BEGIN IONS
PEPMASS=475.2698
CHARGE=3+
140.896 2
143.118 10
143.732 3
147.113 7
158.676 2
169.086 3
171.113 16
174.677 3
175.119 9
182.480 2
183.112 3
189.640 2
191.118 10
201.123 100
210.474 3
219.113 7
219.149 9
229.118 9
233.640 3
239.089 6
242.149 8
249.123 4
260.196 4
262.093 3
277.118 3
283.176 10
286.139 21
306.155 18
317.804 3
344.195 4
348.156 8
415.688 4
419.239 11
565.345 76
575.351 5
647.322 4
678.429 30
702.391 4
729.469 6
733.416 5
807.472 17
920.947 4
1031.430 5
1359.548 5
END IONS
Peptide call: DLGLAFEIPAHIK
Probability correct: 0.99
Modifications: none; Theoretical neutral mass: 1422.7871 Da; Error: +0.3 ppm; Cleavages seen: 7 of 12; Species: Mus musculus; Residues the ladder does not order: D1-L2, L4-F6, P9-H11
Ions assigned:
mz,ion
143.12,int(LG-CO)
147.11,y1
171.11,int(LG)
191.12,int(AF-CO)
201.12,a2
219.11,int(AF)
229.12,b2
242.15,int(GLA)
249.12,int(FE-CO)
260.20,y2
277.12,int(FE)
283.18,y5^2+
286.14,b3
306.16,int(PAH)
348.16,int(AFE)
419.24,int(IPAH)
565.35,y5
678.43,y6
807.47,y7

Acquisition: The sample analysed here came from Mus musculus. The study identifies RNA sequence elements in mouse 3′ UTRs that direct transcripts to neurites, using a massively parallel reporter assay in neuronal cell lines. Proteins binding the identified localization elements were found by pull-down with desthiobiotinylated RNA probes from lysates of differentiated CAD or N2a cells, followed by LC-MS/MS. Conditions of this sample: material: RNA pull-down eluate from differentiated neuronal cell lysate; extract: desthiobiotinylated RNA affinity purification. Proteins were digested with trypsin. Recorded on Q Exactive HF. The software merged each recognised isotope cluster into one peak at charge 1.